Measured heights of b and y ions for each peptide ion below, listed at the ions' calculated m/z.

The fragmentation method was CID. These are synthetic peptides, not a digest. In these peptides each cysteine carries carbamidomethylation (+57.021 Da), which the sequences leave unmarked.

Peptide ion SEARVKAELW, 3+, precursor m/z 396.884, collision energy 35
peak 205.097 / 247 (y1) | peak 217.082 / 100 (b2) | peak 222.614 / 3 (b4 2+) | peak 272.148 / 4 (b5 2+) | peak 288.119 / 6 (b3)
peak 318.181 / 22 (y2) | peak 336.195 / 45 (b6 2+) | peak 371.714 / 12 (b7 2+) | peak 436.235 / 47 (b8 2+) | peak 444.220 / 16 (b4)
peak 447.224 / 1 (y3) | peak 451.266 / 6 (y7 2+) | peak 486.785 / 232 (y8 2+) | peak 492.777 / 1000 (b9 2+) | peak 518.261 / 11 (y4)
peak 543.289 / 41 (b5) | peak 551.306 / 29 (y9 2+) | peak 646.356 / 2 (y5) | peak 671.383 / 9 (b6) | peak 742.421 / 1 (b7)
peak 745.424 / 1 (y6) | peak 871.463 / 1 (b8)

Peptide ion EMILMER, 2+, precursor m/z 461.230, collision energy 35
peak 175.119 / 82 (y1) | peak 261.090 / 70 (b2) | peak 274.647 / 10 (y4 2+) | peak 304.162 / 854 (y2) | peak 331.189 / 182 (y5 2+)
peak 374.174 / 62 (b3) | peak 435.202 / 1000 (y3) | peak 487.258 / 26 (b4) | peak 548.286 / 625 (y4) | peak 618.299 / 10 (b5)
peak 661.370 / 174 (y5) | peak 747.342 / 7 (b6) | peak 792.411 / 2 (y6)

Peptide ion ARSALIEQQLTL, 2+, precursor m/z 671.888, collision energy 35
peak 228.146 / 14 (b2) | peak 233.150 / 97 (y2) | peak 315.178 / 8 (b3) | peak 346.234 / 28 (y3) | peak 371.216 / 6 (b7 2+)
peak 386.215 / 27 (b4) | peak 435.246 / 9 (b8 2+) | peak 474.292 / 50 (y4) | peak 499.275 / 276 (b9 2+) | peak 499.299 / 276 (b5)
peak 555.817 / 220 (b10 2+) | peak 602.351 / 82 (y5) | peak 606.341 / 1000 (b11 2+) | peak 612.383 / 406 (b6) | peak 636.370 / 11 (y11 2+)
peak 731.393 / 151 (y6) | peak 741.425 / 143 (b7) | peak 844.477 / 60 (y7) | peak 869.484 / 110 (b8) | peak 957.562 / 24 (y8)
peak 997.543 / 170 (b9) | peak 1028.599 / 5 (y9) | peak 1110.627 / 393 (b10) | peak 1115.631 / 22 (y10) | peak 1211.674 / 7 (b11)

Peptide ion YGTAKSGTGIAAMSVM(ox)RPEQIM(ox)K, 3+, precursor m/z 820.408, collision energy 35
peak 261.140 / 10 (b5 2+) | peak 294.148 / 35 (y2) | peak 322.140 / 44 (b3) | peak 333.166 / 20 (b7 2+) | peak 381.197 / 15 (y6 2+)
peak 393.177 / 71 (b4) | peak 407.232 / 26 (y3) | peak 412.201 / 9 (b9 2+) | peak 459.247 / 45 (y7 2+) | peak 468.743 / 23 (b10 2+)
peak 504.261 / 19 (b11 2+) | peak 521.272 / 93 (b5) | peak 532.765 / 23 (y8 2+) | peak 535.291 / 84 (y4) | peak 539.780 / 49 (b12 2+)
peak 582.299 / 29 (y9 2+) | peak 605.300 / 37 (b13 2+) | peak 608.304 / 103 (b6) | peak 648.816 / 42 (b14 2+) | peak 664.333 / 32 (y5)
peak 665.325 / 50 (b7) | peak 691.335 / 116 (y11 2+) | peak 698.350 / 208 (b15 2+) | peak 761.386 / 162 (y6) | peak 762.373 / 153 (y13 2+)
peak 766.373 / 199 (b8) | peak 771.868 / 268 (b16 2+) | peak 823.394 / 10 (b9) | peak 847.425 / 116 (y15 2+) | peak 849.919 / 182 (b17 2+)
peak 897.949 / 127 (y16 2+) | peak 898.445 / 127 (b18 2+) | peak 917.487 / 62 (y7) | peak 926.460 / 387 (y17 2+) | peak 936.479 / 72 (b10)
peak 962.966 / 224 (b19 2+) | peak 969.976 / 1000 (y18 2+) | peak 1007.516 / 123 (b11) | peak 1026.996 / 127 (b20 2+) | peak 1034.023 / 243 (y19 2+)
peak 1064.523 / 11 (y8) | peak 1069.542 / 226 (y20 2+) | peak 1078.553 / 72 (b12) | peak 1083.538 / 295 (b21 2+) | peak 1120.066 / 57 (y21 2+)
peak 1148.577 / 12 (y22 2+) | peak 1157.055 / 130 (b22 2+) | peak 1209.593 / 12 (b13) | peak 1250.623 / 14 (y10) | peak 1381.664 / 24 (y11)
peak 1395.694 / 55 (b15) | peak 1452.701 / 8 (y12) | peak 1542.729 / 5 (b16)

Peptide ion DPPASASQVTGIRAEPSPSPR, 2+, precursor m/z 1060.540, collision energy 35
peak 310.140 / 4 (b3) | peak 359.204 / 2 (y3) | peak 381.177 / 1 (b4) | peak 456.257 / 40 (y4) | peak 539.246 / 4 (b6)
peak 543.289 / 10 (y5) | peak 555.307 / 2 (y10 2+) | peak 626.278 / 44 (b7) | peak 634.341 / 7 (y12 2+) | peak 640.341 / 1000 (y6)
peak 676.352 / 6 (b14 2+) | peak 747.905 / 9 (y14 2+) | peak 754.337 / 37 (b8) | peak 769.384 / 36 (y7) | peak 791.421 / 14 (y15 2+)
peak 826.939 / 44 (y16 2+) | peak 840.421 / 49 (y8) | peak 853.405 / 44 (b9) | peak 870.455 / 66 (y17 2+) | peak 973.484 / 90 (b20 2+)
peak 996.522 / 93 (y9) | peak 1003.027 / 68 (y20 2+) | peak 1011.474 / 26 (b11) | peak 1109.606 / 2 (y10) | peak 1124.558 / 26 (b12)
peak 1166.628 / 35 (y11) | peak 1267.675 / 13 (y12) | peak 1280.659 / 13 (b13) | peak 1351.696 / 9 (b14) | peak 1366.744 / 432 (y13)
peak 1480.739 / 283 (b15) | peak 1581.834 / 4 (y15) | peak 1652.871 / 2 (y16) | peak 1664.824 / 8 (b17) | peak 1739.903 / 3 (y17)
peak 1810.941 / 4 (y18) | peak 1848.909 / 9 (b19) | peak 1907.993 / 1 (y19)

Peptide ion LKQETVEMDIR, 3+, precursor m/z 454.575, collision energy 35
peak 175.119 / 193 (y1) | peak 202.119 / 10 (y3 2+) | peak 242.186 / 95 (b2) | peak 250.147 / 13 (b4 2+) | peak 267.639 / 130 (y4 2+)
peak 288.203 / 557 (y2) | peak 300.671 / 118 (b5 2+) | peak 332.160 / 178 (y5 2+) | peak 350.205 / 358 (b6 2+) | peak 370.245 / 35 (b3)
peak 381.694 / 125 (y6 2+) | peak 403.230 / 402 (y3) | peak 414.727 / 338 (b7 2+) | peak 432.218 / 109 (y7 2+) | peak 480.247 / 56 (b8 2+)
peak 496.740 / 8 (y8 2+) | peak 499.287 / 113 (b4) | peak 534.270 / 709 (y4) | peak 537.760 / 509 (b9 2+) | peak 560.769 / 105 (y9 2+)
peak 600.335 / 195 (b5) | peak 624.816 / 144 (y10 2+) | peak 663.313 / 1000 (y5) | peak 699.404 / 289 (b6) | peak 762.381 / 57 (y6)
peak 828.446 / 103 (b7) | peak 863.429 / 4 (y7) | peak 959.487 / 2 (b8) | peak 1074.514 / 2 (b9)

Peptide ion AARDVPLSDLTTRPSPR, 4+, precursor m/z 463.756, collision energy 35
peak 143.081 / 1 (b2) | peak 175.119 / 7 (y1) | peak 180.106 / 1 (y3 2+) | peak 207.608 / 15 (b4 2+) | peak 238.473 / 1 (y6 3+)
peak 257.143 / 77 (b5 2+) | peak 272.156 / 3 (y7 3+) | peak 272.172 / 3 (y2) | peak 299.183 / 7 (b3) | peak 305.669 / 492 (b6 2+)
peak 306.682 / 28 (y5 2+) | peak 309.851 / 8 (y8 3+) | peak 348.193 / 258 (y9 3+) | peak 357.206 / 88 (y6 2+) | peak 359.204 / 6 (y3)
peak 362.211 / 633 (b7 2+) | peak 377.204 / 189 (y10 3+) | peak 405.727 / 212 (b8 2+) | peak 407.730 / 322 (y7 2+) | peak 414.210 / 61 (b4)
peak 447.249 / 672 (y12 3+) | peak 456.257 / 60 (y4) | peak 464.272 / 1 (y8 2+) | peak 466.256 / 1 (b13 3+) | peak 498.607 / 2 (b14 3+)
peak 513.278 / 405 (b5) | peak 519.783 / 123 (b10 2+) | peak 521.786 / 358 (y9 2+) | peak 527.618 / 3 (b15 3+) | peak 559.969 / 7 (b16 3+)
peak 565.302 / 1000 (y10 2+) | peak 570.306 / 66 (b11 2+) | peak 570.648 / 66 (y15 3+) | peak 594.327 / 15 (y16 3+) | peak 610.331 / 8 (b6)
peak 612.358 / 8 (y5) | peak 621.844 / 274 (y11 2+) | peak 670.370 / 220 (y12 2+) | peak 698.881 / 3 (b13 2+) | peak 713.405 / 2 (y6)
peak 723.415 / 99 (b7) | peak 747.407 / 1 (b14 2+) | peak 777.418 / 1 (y14 2+) | peak 810.447 / 10 (b8) | peak 814.453 / 1 (y7)
peak 855.468 / 1 (y15 2+) | peak 925.474 / 23 (b9) | peak 927.537 / 3 (y8) | peak 1038.558 / 1 (b10)

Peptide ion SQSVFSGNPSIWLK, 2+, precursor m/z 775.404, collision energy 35
peak 216.098 / 3 (b2) | peak 260.197 / 64 (y2) | peak 303.130 / 56 (b3) | peak 402.198 / 58 (b4) | peak 429.248 / 9 (y7 2+)
peak 446.276 / 413 (y3) | peak 501.274 / 2 (y9 2+) | peak 549.267 / 70 (b5) | peak 559.360 / 64 (y4) | peak 574.809 / 36 (y10 2+)
peak 624.343 / 2 (y11 2+) | peak 636.299 / 71 (b6) | peak 646.392 / 30 (y5) | peak 667.859 / 64 (y12 2+) | peak 693.320 / 37 (b7)
peak 731.888 / 13 (y13 2+) | peak 743.445 / 623 (y6) | peak 807.363 / 124 (b8) | peak 857.488 / 140 (y7) | peak 904.416 / 14 (b9)
peak 914.509 / 534 (y8) | peak 991.448 / 25 (b10) | peak 1001.541 / 666 (y9) | peak 1104.532 / 230 (b11) | peak 1148.610 / 1000 (y10)
peak 1247.678 / 116 (y11) | peak 1290.611 / 108 (b12) | peak 1334.710 / 292 (y12) | peak 1403.695 / 98 (b13)

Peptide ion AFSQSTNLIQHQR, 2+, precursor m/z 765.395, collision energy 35
peak 219.113 / 16 (b2) | peak 303.178 / 188 (y2) | peak 306.145 / 30 (b3) | peak 434.203 / 14 (b4) | peak 440.236 / 561 (y3)
peak 454.757 / 21 (y7 2+) | peak 505.281 / 17 (y8 2+) | peak 521.235 / 40 (b5) | peak 548.797 / 93 (y9 2+) | peak 568.295 / 1000 (y4)
peak 612.826 / 157 (y10 2+) | peak 614.309 / 33 (b11 2+) | peak 622.283 / 16 (b6) | peak 656.342 / 849 (y11 2+) | peak 678.339 / 17 (b12 2+)
peak 681.379 / 551 (y5) | peak 729.876 / 194 (y12 2+) | peak 736.326 / 96 (b7) | peak 794.463 / 248 (y6) | peak 849.410 / 166 (b8)
peak 908.506 / 352 (y7) | peak 962.494 / 162 (b9) | peak 1009.554 / 375 (y8) | peak 1090.553 / 104 (b10) | peak 1096.586 / 484 (y9)
peak 1224.644 / 43 (y10) | peak 1227.612 / 257 (b11) | peak 1311.676 / 69 (y11) | peak 1355.670 / 161 (b12)

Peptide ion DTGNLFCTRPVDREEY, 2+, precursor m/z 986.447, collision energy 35
peak 311.124 / 1 (y2) | peak 388.146 / 4 (b4) | peak 440.166 / 1 (y3) | peak 501.230 / 8 (b5) | peak 532.262 / 2 (y8 2+)
peak 533.243 / 2 (b9 2+) | peak 582.786 / 3 (y9 2+) | peak 596.267 / 304 (y4) | peak 631.303 / 6 (b11 2+) | peak 648.299 / 6 (b6)
peak 662.801 / 7 (y10 2+) | peak 688.817 / 1 (b12 2+) | peak 711.294 / 22 (y5) | peak 736.335 / 11 (y11 2+) | peak 766.867 / 32 (b13 2+)
peak 792.877 / 15 (y12 2+) | peak 808.329 / 7 (b7) | peak 810.363 / 4 (y6) | peak 831.389 / 40 (b14 2+) | peak 849.899 / 12 (y13 2+)
peak 878.410 / 31 (y14 2+) | peak 895.910 / 129 (b15 2+) | peak 907.416 / 156 (y7) | peak 909.377 / 6 (b8) | peak 928.933 / 1000 (y15 2+)
peak 1063.517 / 3 (y8) | peak 1065.478 / 46 (b9) | peak 1162.531 / 1 (b10) | peak 1164.564 / 6 (y9) | peak 1261.599 / 89 (b11)
peak 1324.595 / 2 (y10) | peak 1376.626 / 301 (b12) | peak 1471.663 / 1 (y11) | peak 1532.727 / 1 (b13) | peak 1584.748 / 1 (y12)
peak 1698.790 / 1 (y13)

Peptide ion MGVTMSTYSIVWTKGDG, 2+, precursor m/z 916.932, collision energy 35
peak 288.138 / 26 (b3) | peak 376.183 / 150 (y4) | peak 389.185 / 65 (b4) | peak 438.235 / 31 (y8 2+) | peak 477.230 / 315 (y5)
peak 520.226 / 75 (b5) | peak 563.282 / 42 (y10 2+) | peak 607.258 / 110 (b6) | peak 657.322 / 67 (y12 2+) | peak 663.310 / 1000 (y6)
peak 708.305 / 89 (b7) | peak 762.378 / 756 (y7) | peak 773.366 / 213 (y14 2+) | peak 793.391 / 115 (b14 2+) | peak 851.411 / 265 (y16 2+)
peak 871.369 / 348 (b8) | peak 875.462 / 252 (y8) | peak 879.415 / 849 (b16 2+) | peak 958.401 / 43 (b9) | peak 962.494 / 387 (y9)
peak 1071.485 / 129 (b10) | peak 1125.557 / 374 (y10) | peak 1170.553 / 384 (b11) | peak 1226.605 / 310 (y11) | peak 1313.637 / 460 (y12)
peak 1356.633 / 127 (b12) | peak 1444.678 / 138 (y13) | peak 1457.680 / 73 (b13) | peak 1545.725 / 112 (y14) | peak 1585.775 / 28 (b14)
peak 1644.794 / 6 (y15) | peak 1701.815 / 8 (y16)

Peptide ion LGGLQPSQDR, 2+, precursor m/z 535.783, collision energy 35
peak 171.113 / 13 (b2) | peak 175.119 / 8 (y1) | peak 228.134 / 60 (b3) | peak 290.146 / 14 (y2) | peak 301.648 / 3 (y5 2+)
peak 341.218 / 84 (b4) | peak 365.678 / 16 (y6 2+) | peak 418.204 / 10 (y3) | peak 422.220 / 9 (y7 2+) | peak 450.730 / 20 (y8 2+)
peak 469.277 / 343 (b5) | peak 479.241 / 33 (y9 2+) | peak 505.237 / 20 (y4) | peak 566.330 / 7 (b6) | peak 602.289 / 1000 (y5)
peak 653.362 / 5 (b7) | peak 730.348 / 239 (y6) | peak 781.420 / 8 (b8) | peak 843.432 / 10 (y7) | peak 896.447 / 16 (b9)
peak 900.453 / 14 (y8) | peak 957.475 / 13 (y9)

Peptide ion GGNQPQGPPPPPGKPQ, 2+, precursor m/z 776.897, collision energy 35
peak 229.093 / 19 (b3) | peak 244.129 / 214 (y2) | peak 357.152 / 188 (b4) | peak 372.224 / 35 (y3) | peak 409.232 / 8 (y8 2+)
peak 429.246 / 18 (y4) | peak 454.204 / 25 (b5) | peak 457.758 / 26 (y9 2+) | peak 486.269 / 13 (y10 2+) | peak 526.298 / 164 (y5)
peak 550.298 / 8 (y11 2+) | peak 582.263 / 249 (b6) | peak 598.825 / 816 (y12 2+) | peak 623.351 / 351 (y6) | peak 639.284 / 227 (b7)
peak 655.336 / 60 (b14 2+) | peak 662.854 / 164 (y13 2+) | peak 703.862 / 89 (b15 2+) | peak 719.875 / 97 (y14 2+) | peak 720.404 / 372 (y7)
peak 736.337 / 84 (b8) | peak 748.386 / 10 (y15 2+) | peak 817.457 / 257 (y8) | peak 833.390 / 108 (b9) | peak 914.509 / 609 (y9)
peak 930.443 / 160 (b10) | peak 971.531 / 718 (y10) | peak 1027.496 / 137 (b11) | peak 1099.589 / 55 (y11) | peak 1124.548 / 18 (b12)
peak 1181.570 / 89 (b13) | peak 1196.642 / 1000 (y12) | peak 1309.665 / 722 (b14) | peak 1324.701 / 6 (y13) | peak 1406.718 / 1 (b15)
peak 1438.744 / 1 (y14)

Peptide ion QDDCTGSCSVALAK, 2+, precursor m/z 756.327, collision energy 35
peak 218.150 / 70 (y2) | peak 244.093 / 31 (b2) | peak 331.234 / 162 (y3) | peak 359.120 / 106 (b3) | peak 402.271 / 369 (y4)
peak 418.221 / 3 (y8 2+) | peak 446.731 / 5 (y9 2+) | peak 497.255 / 16 (y10 2+) | peak 501.340 / 102 (y5) | peak 519.150 / 58 (b4)
peak 577.271 / 63 (y11 2+) | peak 588.372 / 234 (y6) | peak 620.198 / 93 (b5) | peak 634.784 / 29 (y12 2+) | peak 677.220 / 41 (b6)
peak 692.298 / 112 (y13 2+) | peak 748.402 / 466 (y7) | peak 764.252 / 9 (b7) | peak 835.434 / 284 (y8) | peak 892.456 / 1000 (y9)
peak 924.282 / 28 (b8) | peak 993.503 / 451 (y10) | peak 1011.314 / 12 (b9) | peak 1110.383 / 59 (b10) | peak 1153.534 / 132 (y11)
peak 1181.420 / 76 (b11) | peak 1268.561 / 177 (y12) | peak 1294.504 / 125 (b12) | peak 1365.541 / 84 (b13) | peak 1383.588 / 27 (y13)